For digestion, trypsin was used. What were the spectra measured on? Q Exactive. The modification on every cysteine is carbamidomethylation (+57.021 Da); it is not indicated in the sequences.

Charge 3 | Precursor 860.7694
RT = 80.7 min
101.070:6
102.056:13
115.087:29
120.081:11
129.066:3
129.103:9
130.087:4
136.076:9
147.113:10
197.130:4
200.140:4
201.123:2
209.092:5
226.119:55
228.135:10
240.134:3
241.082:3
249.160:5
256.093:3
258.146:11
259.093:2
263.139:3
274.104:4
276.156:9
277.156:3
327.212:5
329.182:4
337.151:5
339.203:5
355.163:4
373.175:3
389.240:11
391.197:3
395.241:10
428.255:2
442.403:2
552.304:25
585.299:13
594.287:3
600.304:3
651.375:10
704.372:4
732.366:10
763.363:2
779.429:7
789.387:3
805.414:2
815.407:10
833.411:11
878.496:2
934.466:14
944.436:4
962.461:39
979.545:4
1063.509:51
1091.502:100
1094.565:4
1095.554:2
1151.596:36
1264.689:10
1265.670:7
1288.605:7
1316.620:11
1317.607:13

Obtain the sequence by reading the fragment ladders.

With a charge of 3+, the precursor at m/z 860.7694 amounts to 2579.286 Da as a neutral molecule.

The y series is read from the C-terminus and starts from water plus a proton (19.018):
y1 147.113: +128.095 = K
y2 276.156: +129.043 = E
y3 389.240: +113.084 = L/I
y4 552.304: +163.064 = Y
y5 651.375: +99.071 = V
y6 779.429: +128.054 = Q
y7 878.496: +99.067 = V
y8 979.545: +101.049 = T
y9 1094.565: +115.020 = D
y10 1151.596: +57.031 = G
y11 1264.689: +113.093 = L/I
The gap from the last y ion to the whole peptide (MH+) is 1315.60, which corresponds to an open gap

Series: b; read from: N-terminus; start: a proton (1.007):
b? 327.212: +326.205 = an open gap
b? 585.299: +258.087 = a gap consistent with E + E
b? 732.366: +147.067 = F
b? 833.411: +101.045 = T
b? 962.461: +129.050 = E
b? 1091.502: +129.041 = E
b? 1316.620: +225.118 = tentatively P + Q, order unknown

So far the sequence reads <326.205><258.087>FTEE<225.118>LGDTVQVYLEK, with masses in place of the unread parts. Mass does not tell L from I, so L stands for either.

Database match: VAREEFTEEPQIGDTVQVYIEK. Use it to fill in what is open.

326.205 = VAR (calculated 326.207)
258.087 = EE (calculated 258.085)
225.118 = PQ (calculated 225.111)
Total: 2579.276 Da calculated, 2579.286 Da from the precursor.

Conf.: 99%
Peak labels: b9 1091.502, internal-PQ 226.119, a9 1063.509, b8 962.461, y10 1151.596, y4 552.304, a8 934.466, imm(E) 102.056, b5 585.299, y3 389.240, b11 1316.620, imm(F) 120.081, y2-H2O 258.146, b7 833.411, y11 1264.689, y5 651.375, y1 147.113, b6 732.366, b7-H2O 815.407, internal-VQ 228.135, imm(Y) 136.076, y1-H2O 129.103, y2 276.156, y6 779.429, imm(Q) 101.070, internal-EPQ-H2O 337.151, internal-PQI 339.203, internal-YI-CO 249.160, b3 327.212, internal-EPQ 355.163, internal-GDT 274.104, internal-TVQ 329.182, y9 1094.565, y8 979.545, b8-H2O 944.436, internal-VQ-CO 200.140, a6 704.372, y1-NH3 130.087, internal-EE-H2O 241.082, internal-YI 277.156, internal-QVY 391.197, internal-GDTV 373.175, internal-VY 263.139, internal-GDT-H2O 256.093, y7 878.496, internal-TV 201.123, internal-EE 259.093